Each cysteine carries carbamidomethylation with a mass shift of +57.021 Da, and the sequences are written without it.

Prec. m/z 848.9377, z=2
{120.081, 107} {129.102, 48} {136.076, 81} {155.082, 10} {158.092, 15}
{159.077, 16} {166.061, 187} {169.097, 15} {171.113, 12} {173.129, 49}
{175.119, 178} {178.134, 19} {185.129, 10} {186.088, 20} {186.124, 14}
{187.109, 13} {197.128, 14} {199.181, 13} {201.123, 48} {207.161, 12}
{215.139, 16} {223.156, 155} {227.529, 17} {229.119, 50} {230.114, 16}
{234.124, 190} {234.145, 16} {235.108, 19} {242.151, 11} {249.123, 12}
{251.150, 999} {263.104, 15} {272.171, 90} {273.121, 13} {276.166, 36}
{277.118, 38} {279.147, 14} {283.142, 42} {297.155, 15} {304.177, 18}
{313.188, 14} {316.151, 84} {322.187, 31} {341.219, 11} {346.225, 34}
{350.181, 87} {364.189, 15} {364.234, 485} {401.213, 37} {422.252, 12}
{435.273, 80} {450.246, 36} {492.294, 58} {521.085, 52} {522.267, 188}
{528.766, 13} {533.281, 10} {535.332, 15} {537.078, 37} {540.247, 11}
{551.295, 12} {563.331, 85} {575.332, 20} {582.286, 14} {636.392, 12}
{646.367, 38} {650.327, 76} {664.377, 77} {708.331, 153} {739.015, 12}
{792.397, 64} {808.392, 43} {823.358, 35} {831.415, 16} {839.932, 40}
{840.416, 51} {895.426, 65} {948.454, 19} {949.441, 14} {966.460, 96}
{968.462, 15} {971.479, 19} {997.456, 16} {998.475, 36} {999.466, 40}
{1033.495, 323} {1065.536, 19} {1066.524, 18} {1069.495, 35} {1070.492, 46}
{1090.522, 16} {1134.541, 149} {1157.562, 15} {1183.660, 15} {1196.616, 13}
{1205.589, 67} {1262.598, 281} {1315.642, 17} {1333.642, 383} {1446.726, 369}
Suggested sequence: LHLAGATPIDADAFER [very strong]
Mods: none; Elemental formula: C75H117N21O24; Precursor error: +1.7 ppm; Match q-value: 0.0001; Species: Myxococcus xanthus; Order not fixed by the main ion series: P8-I9, A11-D12, A13-E15
Fragment ions: 175.119 = y1 | 522.267 = y4 | 708.331 = y6 | 823.358 = y7 | 1033.495 = y9 | 1134.541 = y10 | 1205.589 = y11 | 1262.598 = y12 | 1333.642 = y13 | 1446.726 = y14 | 792.397 = y15^2+ | 251.150 = b2 | 364.234 = b3 | 435.273 = b4 | 492.294 = b5 | 563.331 = b6 | 664.377 = b7 | 158.092 = y1-NH3 | 346.225 = b3-H2O | 646.367 = b7-H2O | 223.156 = a2 | 535.332 = a6 | 839.932 = p-H2O^2+ | 840.416 = p-NH3^2+ | 185.129 = LA internal | 201.123 = ID-CO internal | 229.119 = ID internal | 230.114 = GAT internal | 242.151 = LAG internal | 249.123 = FE-CO internal | 277.118 = FE internal | 313.188 = LAGA internal | 322.187 = HLA internal | 120.081 = imm F

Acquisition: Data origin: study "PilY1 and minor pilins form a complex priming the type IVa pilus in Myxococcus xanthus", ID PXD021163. organism=Myxococcus xanthus DK 1622. Recorded for this sample: strain: DK1622 derivative. Digestion protease: trypsin. For these measurements the instrument was Q Exactive.